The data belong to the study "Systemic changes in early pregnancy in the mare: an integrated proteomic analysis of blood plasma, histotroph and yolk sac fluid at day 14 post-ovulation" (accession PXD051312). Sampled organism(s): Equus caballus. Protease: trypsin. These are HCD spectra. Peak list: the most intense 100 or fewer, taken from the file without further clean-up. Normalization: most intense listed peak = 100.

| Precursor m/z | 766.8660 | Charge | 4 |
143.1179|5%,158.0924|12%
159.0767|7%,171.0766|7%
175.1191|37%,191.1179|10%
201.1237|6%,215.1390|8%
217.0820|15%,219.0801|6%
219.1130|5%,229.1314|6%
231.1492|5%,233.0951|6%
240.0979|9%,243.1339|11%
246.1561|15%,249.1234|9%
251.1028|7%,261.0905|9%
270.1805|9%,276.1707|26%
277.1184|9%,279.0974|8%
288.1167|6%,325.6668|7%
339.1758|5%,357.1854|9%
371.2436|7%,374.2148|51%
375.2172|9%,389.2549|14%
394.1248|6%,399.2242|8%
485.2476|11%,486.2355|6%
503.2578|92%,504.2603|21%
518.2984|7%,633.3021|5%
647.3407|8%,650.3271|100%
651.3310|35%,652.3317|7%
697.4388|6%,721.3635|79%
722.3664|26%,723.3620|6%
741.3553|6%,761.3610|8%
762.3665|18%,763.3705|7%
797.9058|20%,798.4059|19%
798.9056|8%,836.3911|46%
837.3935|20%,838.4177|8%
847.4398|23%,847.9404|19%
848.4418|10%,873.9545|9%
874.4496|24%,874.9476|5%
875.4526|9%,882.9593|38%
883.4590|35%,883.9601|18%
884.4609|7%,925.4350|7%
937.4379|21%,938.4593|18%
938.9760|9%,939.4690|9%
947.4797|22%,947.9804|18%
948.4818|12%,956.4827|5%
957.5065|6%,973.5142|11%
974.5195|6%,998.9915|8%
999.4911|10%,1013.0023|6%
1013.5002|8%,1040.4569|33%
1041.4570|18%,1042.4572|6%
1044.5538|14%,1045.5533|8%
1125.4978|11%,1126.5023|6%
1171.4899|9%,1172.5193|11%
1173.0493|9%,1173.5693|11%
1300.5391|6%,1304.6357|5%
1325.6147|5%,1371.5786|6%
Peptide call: FKLEEDYDMEAVLRSLGMTDAFEQAR, almost certain, 99%
Formula: C133H206N34O45S2
Calculated mass: 3063.4318 Da
Error: +1.0 ppm
Matched intensity: 86%
Bonds covered: 23 of 25
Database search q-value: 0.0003
Source protein: Serpin B6 (SERPINB6, A0A9L0SEM8)
Location: 383-408
Protein's organism: Equus caballus
Measured neutral mass: 3063.435 Da
Order not shown by the fragments: F1-K2, S15-L16
Matched peaks:
158.09 y1-NH3
175.12 y1
191.12 int(AF-CO)
201.12 int(SL)
215.14 int(LE-CO)
217.08 int(TD)
219.11 int(AF)
229.13 y2-NH3
233.10 int(MT)
243.13 int(LE)
246.16 y2
249.12 int(FE-CO)
251.10 int(DY-CO)
261.09 int(ME)
276.17 b2
277.12 int(FE)
279.10 int(DY)
288.12 int(TDA)
325.67 y5 2+
357.19 y3-NH3
371.24 b3-H2O
374.21 y3
375.22 y3 isotope
389.25 b3
394.12 int(DYD)
485.25 y4-H2O
486.24 y4-NH3
503.26 y4
504.26 y4 isotope
518.30 b4
633.30 y5-NH3
647.34 b5
650.33 y5
651.33 y5 isotope
652.33 y5 2nd isotope
721.36 y6
722.37 y6 isotope
741.36 y13 2+
762.37 b6
763.37 b6 isotope
797.91 y14 2+
798.41 y14 2+ isotope
798.91 y14 2+ 2nd isotope
836.39 y7
837.39 y7 isotope
847.44 y15 2+
847.94 y15 2+ isotope
848.44 y15 2+ 2nd isotope
873.95 y16-H2O 2+
874.45 y16-NH3 2+
874.95 y16-NH3 2+ isotope
875.45 y16-NH3 2+ 2nd isotope
882.96 y16 2+
883.46 y16 2+ isotope
883.96 y16 2+ 2nd isotope
884.46 y16 2+ 3rd isotope
925.44 b7
937.44 y8
947.48 y17 2+
947.98 y17 2+ isotope
948.48 y17 2+ 2nd isotope
998.99 b17 2+
999.49 b17 2+ isotope
1013.00 y18 2+
1013.50 y18 2+ isotope
1040.46 b8
1041.46 b8 isotope
1042.46 b8 2nd isotope
1125.50 y10
1126.50 y10 isotope
1171.49 b9
1300.54 b10
1325.61 y12
1371.58 b11